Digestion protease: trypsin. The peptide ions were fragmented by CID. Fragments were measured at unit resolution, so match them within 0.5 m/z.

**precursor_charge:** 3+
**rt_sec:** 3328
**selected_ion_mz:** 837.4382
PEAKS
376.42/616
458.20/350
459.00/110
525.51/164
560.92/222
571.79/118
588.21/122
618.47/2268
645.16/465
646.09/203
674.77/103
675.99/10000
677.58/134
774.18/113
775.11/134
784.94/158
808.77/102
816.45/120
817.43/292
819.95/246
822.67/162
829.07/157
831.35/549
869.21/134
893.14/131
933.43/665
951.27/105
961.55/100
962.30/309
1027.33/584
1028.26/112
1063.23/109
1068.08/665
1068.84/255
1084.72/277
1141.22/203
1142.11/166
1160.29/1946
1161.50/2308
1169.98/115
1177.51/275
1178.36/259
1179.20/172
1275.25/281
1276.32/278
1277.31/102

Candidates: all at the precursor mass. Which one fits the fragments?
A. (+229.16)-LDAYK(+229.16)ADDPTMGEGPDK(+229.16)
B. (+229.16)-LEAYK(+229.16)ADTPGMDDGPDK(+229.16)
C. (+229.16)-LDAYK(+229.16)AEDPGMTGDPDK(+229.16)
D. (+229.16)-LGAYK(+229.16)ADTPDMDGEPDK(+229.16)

A ((+229.16)-LDAYK(+229.16)ADDPTMGEGPDK(+229.16)).

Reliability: confident
Fragment annotation:
- b2, 458.20
- b2 isotope, 459.00
- b6^2, 560.92
- b7^2, 618.47
- y4, 645.16
- y4 isotope, 646.09
- b8^2, 675.99
- b13^2, 933.43
- y7, 962.30
- y15^2, 1027.33
- b16^2, 1068.08
- y16^2, 1084.72
- y9, 1160.29